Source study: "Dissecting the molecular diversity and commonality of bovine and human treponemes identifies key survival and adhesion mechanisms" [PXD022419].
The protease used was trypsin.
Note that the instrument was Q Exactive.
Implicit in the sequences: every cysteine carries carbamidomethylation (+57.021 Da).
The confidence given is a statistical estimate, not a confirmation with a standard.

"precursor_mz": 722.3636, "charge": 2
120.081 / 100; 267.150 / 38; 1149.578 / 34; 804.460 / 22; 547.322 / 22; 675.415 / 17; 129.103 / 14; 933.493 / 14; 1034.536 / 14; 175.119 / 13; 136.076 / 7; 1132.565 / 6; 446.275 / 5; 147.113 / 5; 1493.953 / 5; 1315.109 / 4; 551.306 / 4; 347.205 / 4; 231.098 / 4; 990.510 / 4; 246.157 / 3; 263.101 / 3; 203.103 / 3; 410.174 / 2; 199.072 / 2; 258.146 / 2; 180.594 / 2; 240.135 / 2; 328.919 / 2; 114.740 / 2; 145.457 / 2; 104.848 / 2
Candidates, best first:
1) FFDTEEKTVTAR (99%)
Mods: none; Monoisotopic mass: 1442.7042 Da; Explained intensity: 81%; Backbone bonds with an ion: 10 of 11; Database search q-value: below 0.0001; Protein match: Transcription elongation factor GreA (greA, A0A0B7GV08); Precursor neutral mass: 1442.713 Da
Peak assignments: y1 at 175.119, y2 at 246.157, y3 at 347.205, y4 at 446.275, y5 at 547.322, y6 at 675.415, y7 at 804.460, y8 at 933.493, y10 at 1149.578, b3 at 410.174, y10-NH3 at 1132.565, a2 at 267.150, internal TE-CO at 203.103, internal TE at 231.098, internal EK-H2O at 240.135, internal EK at 258.146, internal FD at 263.101, immonium F at 120.081